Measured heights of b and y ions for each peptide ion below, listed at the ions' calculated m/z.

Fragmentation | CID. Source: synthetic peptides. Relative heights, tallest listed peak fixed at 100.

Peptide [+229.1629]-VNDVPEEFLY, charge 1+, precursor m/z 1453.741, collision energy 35
443.282:6 "b2"
558.308:100 "b3"
657.377:73 "b4"
754.430:2 "b5"
797.372:6 "y6"
883.472:11 "b6"
896.440:2 "y7"
1012.515:25 "b7"
1159.583:23 "b8"
1272.667:19 "b9"

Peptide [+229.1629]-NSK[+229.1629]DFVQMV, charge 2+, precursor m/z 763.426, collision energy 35
249.127:3 "y2"
344.213:2 "b1"
377.185:8 "y3"
431.245:3 "b2"
452.269:42 "b4^2+"
476.254:2 "y4"
525.803:15 "b5^2+"
575.337:26 "b6^2+"
591.823:2 "y8^2+"
623.322:2 "y5"
639.366:100 "b7^2+"
704.887:86 "b8^2+"
788.503:2 "b3"
903.530:9 "b4"
1050.598:3 "b5"
1095.607:1 "y7"
1149.667:9 "b6"
1182.639:3 "y8"
1277.725:39 "b7"

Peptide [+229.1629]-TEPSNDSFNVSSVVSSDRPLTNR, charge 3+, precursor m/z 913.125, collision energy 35
331.218:5 "b1"
378.727:38 "y6^2+"
390.210:1 "y3"
460.260:28 "b2"
479.757:1 "y8^2+"
503.294:2 "y4"
523.273:2 "y9^2+"
557.313:2 "b3"
572.807:1 "y10^2+"
600.346:21 "y5"
622.341:1 "y11^2+"
644.345:3 "b4"
665.857:2 "y12^2+"
709.373:4 "y13^2+"
756.448:9 "y6"
758.388:9 "b5"
815.929:2 "y15^2+"
871.474:9 "y7"
873.415:38 "b6"
889.463:13 "y16^2+"
932.979:35 "y17^2+"
958.506:1 "y8"
960.447:7 "b7"
990.493:5 "y18^2+"
1045.538:2 "y9"
1047.514:5 "y19^2+"
1069.514:20 "b18^2+"
1091.030:3 "y20^2+"
1107.516:7 "b8"
1118.040:2 "b19^2+"
1139.557:100 "y21^2+"
1144.607:2 "y10"
1174.582:3 "b20^2+"
1204.078:5 "y22^2+"
1221.558:7 "b9"
1225.106:3 "b21^2+"
1282.127:22 "b22^2+"
1320.627:4 "b10"
1407.659:2 "b11"
1417.739:1 "y13"
1494.691:1 "b12"
1593.759:1 "b13"
1692.828:3 "b14"
1981.919:15 "b17"

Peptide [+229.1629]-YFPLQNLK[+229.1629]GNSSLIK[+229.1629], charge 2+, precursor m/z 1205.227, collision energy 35
376.276:25 "y1"
393.234:18 "b1"
489.360:15 "y2"
540.302:49 "b2"
602.444:6 "y3"
637.355:4 "b3"
652.919:1 "y8^2+"
689.476:8 "y4"
709.461:3 "y9^2+"
731.945:4 "b8^2+"
750.439:11 "b4"
760.456:2 "b9^2+"
766.482:5 "y10^2+"
776.508:15 "y5"
817.477:7 "b10^2+"
830.512:8 "y11^2+"
860.993:5 "b11^2+"
878.497:25 "b5"
887.054:2 "y12^2+"
890.551:9 "y6"
904.509:12 "b12^2+"
935.580:87 "y13^2+"
947.572:54 "y7"
961.051:36 "b13^2+"
992.540:23 "b6"
1009.114:100 "y14^2+"
1017.593:67 "b14^2+"
1105.624:26 "b7"
1304.830:26 "y8"
1417.914:18 "y9"
1462.882:50 "b8"
1519.904:8 "b9"
1531.957:33 "y10"
1633.947:16 "b10"
1660.016:16 "y11"
1720.979:8 "b11"
1773.100:7 "y12"
1808.011:8 "b12"
1870.153:90 "y13"
1921.095:21 "b13"